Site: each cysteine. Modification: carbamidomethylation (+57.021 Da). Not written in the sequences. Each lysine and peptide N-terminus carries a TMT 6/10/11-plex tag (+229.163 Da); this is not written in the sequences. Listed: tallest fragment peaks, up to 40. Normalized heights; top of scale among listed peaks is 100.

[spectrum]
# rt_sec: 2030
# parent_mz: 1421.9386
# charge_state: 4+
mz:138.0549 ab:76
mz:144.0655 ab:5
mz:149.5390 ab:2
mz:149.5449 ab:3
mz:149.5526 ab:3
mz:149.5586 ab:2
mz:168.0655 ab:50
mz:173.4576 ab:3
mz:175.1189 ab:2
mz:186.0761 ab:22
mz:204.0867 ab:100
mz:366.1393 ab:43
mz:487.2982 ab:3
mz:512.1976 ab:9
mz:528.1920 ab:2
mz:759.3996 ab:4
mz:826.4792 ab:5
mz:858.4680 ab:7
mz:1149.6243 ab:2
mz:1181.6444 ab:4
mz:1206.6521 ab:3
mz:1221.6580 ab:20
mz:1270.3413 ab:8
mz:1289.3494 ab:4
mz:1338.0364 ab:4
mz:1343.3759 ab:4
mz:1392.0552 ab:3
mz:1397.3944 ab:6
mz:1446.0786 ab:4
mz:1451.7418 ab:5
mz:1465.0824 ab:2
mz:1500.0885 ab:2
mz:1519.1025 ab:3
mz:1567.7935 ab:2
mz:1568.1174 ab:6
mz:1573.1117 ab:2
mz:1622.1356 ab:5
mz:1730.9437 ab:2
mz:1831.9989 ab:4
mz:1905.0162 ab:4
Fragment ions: 175.1189 y1+ +R | 487.2982 y5+ | 826.4792 y8+ +PIE | 1149.6243 y11+ +PPE | 1206.6521 y12+ +G | 759.3996 b5+ | 858.4680 b6+ +V | 138.0549 ox HexNAc fragment | 144.0655 ox HexNAc fragment | 168.0655 ox HexNAc-2H2O | 186.0761 ox HexNAc-H2O | 204.0867 ox HexNAc | 366.1393 ox HexHexNAc | 512.1976 ox HexHexNAcFuc | 528.1920 ox Hex2HexNAc | 1221.6580 Y1+++ | 1270.3413 Y1+Fuc+++ | 1289.3494 Y2+++ | 1338.0364 Y2+Fuc+++ | 1343.3759 Y3+++ | 1397.3944 Y4+++ | 1905.0162 Y1+Fuc++
Possible identities: {"TAGWNVPIGTLRPFLNWTGPPEPIEAAVAR plus an N-glycan near 2223 Da; its composition is open, taking the precursor as the M+2 isotope peak": "90%"}

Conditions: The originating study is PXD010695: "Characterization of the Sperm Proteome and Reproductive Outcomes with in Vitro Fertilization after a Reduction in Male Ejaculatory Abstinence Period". Sample: Homo sapiens. Digestion of the proteins employed trypsin. Fragmentation: HCD; instrument: Orbitrap Fusion.